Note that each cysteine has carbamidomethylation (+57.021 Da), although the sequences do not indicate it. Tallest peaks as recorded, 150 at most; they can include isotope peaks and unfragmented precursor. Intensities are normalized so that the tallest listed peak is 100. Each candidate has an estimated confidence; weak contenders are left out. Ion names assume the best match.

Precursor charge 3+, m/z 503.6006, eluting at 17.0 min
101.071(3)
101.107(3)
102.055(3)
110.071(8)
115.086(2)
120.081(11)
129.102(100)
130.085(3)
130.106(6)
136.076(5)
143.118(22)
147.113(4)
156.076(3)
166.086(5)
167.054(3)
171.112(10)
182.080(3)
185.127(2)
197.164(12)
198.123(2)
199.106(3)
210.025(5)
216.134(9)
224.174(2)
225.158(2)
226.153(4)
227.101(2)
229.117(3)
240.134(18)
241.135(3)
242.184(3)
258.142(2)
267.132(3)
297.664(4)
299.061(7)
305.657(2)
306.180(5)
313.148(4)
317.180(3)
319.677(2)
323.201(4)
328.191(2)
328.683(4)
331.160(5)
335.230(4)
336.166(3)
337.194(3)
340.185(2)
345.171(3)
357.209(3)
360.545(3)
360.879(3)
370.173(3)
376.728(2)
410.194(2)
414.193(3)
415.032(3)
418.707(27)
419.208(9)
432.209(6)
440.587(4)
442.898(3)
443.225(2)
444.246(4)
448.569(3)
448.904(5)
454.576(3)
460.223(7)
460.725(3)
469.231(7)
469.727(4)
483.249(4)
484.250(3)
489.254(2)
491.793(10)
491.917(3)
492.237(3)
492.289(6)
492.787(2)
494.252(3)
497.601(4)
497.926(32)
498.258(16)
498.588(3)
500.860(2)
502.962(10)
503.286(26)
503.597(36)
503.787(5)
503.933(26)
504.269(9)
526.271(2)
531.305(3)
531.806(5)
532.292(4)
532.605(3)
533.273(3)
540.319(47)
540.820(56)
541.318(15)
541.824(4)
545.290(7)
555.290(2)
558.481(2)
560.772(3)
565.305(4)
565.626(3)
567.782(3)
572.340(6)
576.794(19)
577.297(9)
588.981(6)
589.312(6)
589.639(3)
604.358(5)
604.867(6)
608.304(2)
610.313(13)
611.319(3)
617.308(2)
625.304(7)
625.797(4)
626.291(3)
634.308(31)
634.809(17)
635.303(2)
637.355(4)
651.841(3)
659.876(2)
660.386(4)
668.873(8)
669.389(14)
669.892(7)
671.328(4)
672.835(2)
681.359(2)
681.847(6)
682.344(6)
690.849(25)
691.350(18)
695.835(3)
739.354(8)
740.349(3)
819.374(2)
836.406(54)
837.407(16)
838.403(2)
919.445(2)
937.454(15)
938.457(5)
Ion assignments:
| m/z | ion |
|---|---|
| 166.09 | y1 +F |
| 610.31 | y4 +CRK |
| 305.66 | y4^2 |
| 739.35 | y5 +E |
| 836.41 | y6 +P |
| 418.71 | y6^2 |
| 937.45 | y7 +T |
| 469.23 | y7^2 |
| 533.27 | y8^2 +K |
| 576.79 | y9^2 +S |
| 634.31 | y10^2 +D |
| 690.85 | y11^2 +I |
| 242.18 | b2 +KI |
| 357.21 | b3 +D |
| 444.25 | b4 +S |
| 572.34 | b5 +K |
| 337.19 | b6^2 +T |
| 608.30 | b10^2 |
| 819.37 | y6-17 |
| 410.19 | y6-17^2 |
| 919.45 | y7-18 |
| 460.22 | y7-18^2 |
| 625.30 | y10-18^2 |
| 625.80 | y10-17^2 |
| 681.85 | y11-18^2 |
| 224.17 | b2-18 |
| 225.16 | b2-17 |
| 340.19 | b3-17 |
| 328.19 | b6-18^2 |
| 328.68 | b6-17^2 |
| 101.11 | a1 |
| 497.60 | precursor-18^3 |
| 497.93 | precursor-17^3 |
| 503.60 | precursor^3 |
| 313.15 | internal-DSK-18 |
| 317.18 | internal-SKT |
| 331.16 | internal-DSK |
| 432.21 | internal-DSKT |
| 671.33 | internal-PECRK |
| 102.06 | E immonium |
| 120.08 | F immonium |
| 419.21 | y6^2 iso1 |
| 460.73 | y7-18^2 iso1 |
| 498.26 | precursor-17^3 iso1 |
| 498.59 | precursor-17^3 iso2 |
| 503.93 | precursor^3 iso1 |
| 504.27 | precursor^3 iso2 |
| 577.30 | y9^2 iso1 |
| 611.32 | y4 iso1 |
| 634.81 | y10^2 iso1 |
| 682.34 | y11-18^2 iso1 |
| 691.35 | y11^2 iso1 |
| 837.41 | y6 iso1 |
| 838.40 | y6 iso2 |
| 938.46 | y7 iso1 |
Putative peptide: KIDSKTPECRKF 99%
Formula: C65H109N19O20S
Monoisotopic mass: 1507.7817 Da
Error: -1.1 ppm
Cleavages seen: 10 of 11
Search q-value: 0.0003
Taxon: Homo sapiens
Precursor neutral mass: 1507.780 Da
Specificity: one end was not made by the enzyme

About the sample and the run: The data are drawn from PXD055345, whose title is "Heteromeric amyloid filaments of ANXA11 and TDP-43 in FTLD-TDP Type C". The material is from Homo sapiens. Sarkosyl-insoluble filaments were extracted from cortex of individuals with FTLD-TDP Type C and analysed by chymotryptic peptide mass spectrometry. The aim was to identify the proteins that make up the filaments, including ANXA11 together with TDP-43. Runs are STAGE-tip peptide fractions from two individuals. Sample details: material: prefrontal cortex, sarkosyl-insoluble filament extract; clinical group: FTLD-TDP type C; extract: sarkosyl-insoluble, chymotrypsin digest; fraction: 2. For digestion, chymotrypsin was used. Fragmentation was carried out by HCD, with Q Exactive Plus as the instrument.